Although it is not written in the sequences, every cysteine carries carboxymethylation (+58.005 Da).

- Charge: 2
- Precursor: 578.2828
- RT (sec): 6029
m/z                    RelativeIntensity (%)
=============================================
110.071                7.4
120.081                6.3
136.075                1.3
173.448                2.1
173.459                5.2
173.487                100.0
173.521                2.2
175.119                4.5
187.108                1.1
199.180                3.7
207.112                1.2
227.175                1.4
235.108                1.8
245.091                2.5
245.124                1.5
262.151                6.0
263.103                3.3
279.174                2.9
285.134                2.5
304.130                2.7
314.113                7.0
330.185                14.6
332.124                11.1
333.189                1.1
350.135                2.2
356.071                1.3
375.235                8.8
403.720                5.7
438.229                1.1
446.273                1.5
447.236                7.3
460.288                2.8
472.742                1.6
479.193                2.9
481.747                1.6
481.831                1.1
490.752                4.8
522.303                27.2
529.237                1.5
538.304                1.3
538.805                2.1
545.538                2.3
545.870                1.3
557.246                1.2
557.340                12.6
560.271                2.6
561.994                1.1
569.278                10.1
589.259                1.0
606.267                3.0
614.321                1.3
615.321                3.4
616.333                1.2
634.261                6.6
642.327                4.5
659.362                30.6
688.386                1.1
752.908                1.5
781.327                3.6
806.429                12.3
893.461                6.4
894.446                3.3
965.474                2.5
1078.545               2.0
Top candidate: [Formyl]-FSSFHFLSR (90%)
Calculated mass: 1154.5509 Da; Neutral mass: 1154.551 Da; Order not fixed by the main ion series: none
Annotation: 110.071 immonium H, 120.081 immonium F, 175.119 y1, 235.108 a2, 245.091 b2-H2O, 245.124 y2-NH3, 262.151 y2, 263.103 b2, 285.134 int. FH, 330.185 y5²⁺, 332.124 b3-H2O, 350.135 b3, 375.235 y3, 403.720 y6²⁺, 438.229 y7-H2O²⁺, 447.236 y7²⁺, 479.193 b4-H2O, 481.747 y8-H2O²⁺, 490.752 y8²⁺, 522.303 y4, 569.278 prec-H2O²⁺, 606.267 a5, 634.261 b5, 659.362 y5, 781.327 b6, 806.429 y6, 893.461 y7

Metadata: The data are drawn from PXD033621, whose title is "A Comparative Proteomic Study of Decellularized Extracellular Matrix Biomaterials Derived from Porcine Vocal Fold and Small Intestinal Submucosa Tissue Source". Organism(s): Sus scrofa. For digestion, trypsin was used. Instrument = Orbitrap Fusion.